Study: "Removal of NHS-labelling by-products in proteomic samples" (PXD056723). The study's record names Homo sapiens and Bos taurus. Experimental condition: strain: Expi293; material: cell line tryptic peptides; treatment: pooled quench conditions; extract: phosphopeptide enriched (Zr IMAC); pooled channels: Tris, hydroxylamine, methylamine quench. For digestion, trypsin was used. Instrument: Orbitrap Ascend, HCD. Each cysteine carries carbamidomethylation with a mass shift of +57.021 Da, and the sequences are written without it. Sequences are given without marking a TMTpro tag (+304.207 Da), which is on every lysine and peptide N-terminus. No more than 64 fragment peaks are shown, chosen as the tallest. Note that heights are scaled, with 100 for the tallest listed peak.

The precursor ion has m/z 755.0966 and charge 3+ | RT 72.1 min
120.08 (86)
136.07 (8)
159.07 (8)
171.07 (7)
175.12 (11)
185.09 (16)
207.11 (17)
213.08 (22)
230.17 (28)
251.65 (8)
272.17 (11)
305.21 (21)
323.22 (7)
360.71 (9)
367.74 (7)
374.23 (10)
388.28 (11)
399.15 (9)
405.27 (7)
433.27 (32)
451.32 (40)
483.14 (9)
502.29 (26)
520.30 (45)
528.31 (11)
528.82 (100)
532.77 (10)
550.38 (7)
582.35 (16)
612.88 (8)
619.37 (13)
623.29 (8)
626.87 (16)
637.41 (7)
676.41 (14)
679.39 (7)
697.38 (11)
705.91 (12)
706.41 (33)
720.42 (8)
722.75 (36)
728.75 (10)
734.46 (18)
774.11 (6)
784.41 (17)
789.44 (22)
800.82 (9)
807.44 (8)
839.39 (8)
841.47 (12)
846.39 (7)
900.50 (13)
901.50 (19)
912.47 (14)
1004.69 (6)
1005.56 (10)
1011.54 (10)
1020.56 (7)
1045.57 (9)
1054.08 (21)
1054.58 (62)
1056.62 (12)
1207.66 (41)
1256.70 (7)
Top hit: KFGDPVVQSDMK
Probability correct: 99%
Explained intensity: 41% | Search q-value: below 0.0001 | Order not shown by the fragments: K1-D4, P5-V6
Marked peaks: 528.82 b4^2; 120.08 F immonium; 520.30 b4-17^2; 1207.66 y8; 451.32 y1; 305.21 tag ion; 784.41 y4; 626.87 b6^2; 582.35 y2; 912.47 y5; 676.41 b7^2; 841.47 b10^2; 1056.62 b4; 697.38 y3; 1011.54 y6